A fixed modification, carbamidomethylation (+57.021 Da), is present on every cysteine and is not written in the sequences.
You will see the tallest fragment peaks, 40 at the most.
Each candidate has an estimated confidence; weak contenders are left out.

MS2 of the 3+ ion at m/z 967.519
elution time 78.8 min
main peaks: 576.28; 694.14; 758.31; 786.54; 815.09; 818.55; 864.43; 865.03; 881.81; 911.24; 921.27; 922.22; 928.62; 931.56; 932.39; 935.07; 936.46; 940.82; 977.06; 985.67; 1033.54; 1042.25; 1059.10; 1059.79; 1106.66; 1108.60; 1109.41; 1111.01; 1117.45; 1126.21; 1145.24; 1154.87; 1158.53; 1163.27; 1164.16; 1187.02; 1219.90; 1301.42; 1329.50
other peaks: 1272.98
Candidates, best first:
1) AVEYLLELNNIIESQQQLLETQRR [strong]
Calculated monoisotopic mass: 2899.5403 Da | Explained intensity: 53% | Cleavages seen: 7 of 23 | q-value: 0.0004 | Order taken from the database: A1-E3, L6-E7, N10-I11, I12-R24
Explained peaks: y13(2+) 815.09, y15(2+) 928.62, y16(2+) 985.67, y17(2+) 1042.25, y19(2+) 1163.27, y20(2+) 1219.90, y21(2+) 1301.42, b5 576.28, b7 818.55, b8 931.56, y12(2+) or b13(2+) 758.31, y18(2+) or b19(2+) 1106.66

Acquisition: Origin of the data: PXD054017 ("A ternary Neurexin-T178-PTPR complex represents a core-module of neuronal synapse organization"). Organisms in this study: Mus musculus and Rattus norvegicus. Conditions of this sample: material: brain membrane fraction; treatment: affinity purification with anti-RTN4R; method: Orbitrap Elite, CID top10. Proteins were subjected to digestion with trypsin. Expect fragment mass errors of up to 0.5 m/z.